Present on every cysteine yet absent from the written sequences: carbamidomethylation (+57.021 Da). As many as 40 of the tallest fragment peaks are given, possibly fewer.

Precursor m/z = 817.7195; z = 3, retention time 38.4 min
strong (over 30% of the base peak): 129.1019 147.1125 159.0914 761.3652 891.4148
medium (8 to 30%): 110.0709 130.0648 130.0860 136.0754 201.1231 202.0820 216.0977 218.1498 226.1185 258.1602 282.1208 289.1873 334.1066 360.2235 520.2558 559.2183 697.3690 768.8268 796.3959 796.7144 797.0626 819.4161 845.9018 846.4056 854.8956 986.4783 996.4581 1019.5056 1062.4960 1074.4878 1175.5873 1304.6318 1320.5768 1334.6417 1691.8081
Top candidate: KLGM[Oxidation]EWPQMSDLKGWQCAAAK
ID confidence: very likely
Modified residues: oxidation on M4
Monoisotopic mass: 2450.1545 Da
Explained intensity: 66%
Bond coverage: 10 of 20
Observed mass: 2450.137 Da
Order not fixed by the main ion series: K1-W6, P7-Q8, S10-L12, G14-Q16
Ions assigned:
- y1-H2O, 129.1019
- imm W, 159.0914
- y8, 891.4148
- b6, 761.3652
- y1, 147.1125
- internal PQ, 226.1185
- y15++ 13C, 846.4056
- b6-CH4SO, 697.3690
- y2, 218.1498
- y2-NH3, 201.1231
- y1-NH3, 130.0860
- y9, 1019.5056
- internal GM[Oxidation]E, 334.1066
- y15++, 845.9018
- y5, 520.2558
- precursor-CH4SO+++, 796.3959
- y3, 289.1873
- internal PQMSD, 559.2183
- b8, 986.4783
- y12, 1334.6417
- y4, 360.2235

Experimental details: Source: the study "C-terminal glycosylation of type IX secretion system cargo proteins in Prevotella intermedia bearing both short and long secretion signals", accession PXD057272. The sample was prepared from Prevotella intermedia ATCC 25611 = DSM 20706. The sample: strain: ATCC 25611; medium: brain-heart infusion and tryptic soy broth with hemin, vitamin K and cysteine; time: 24 h growth. Digestion of the proteins employed trypsin. Acquired on Orbitrap Fusion Lumos.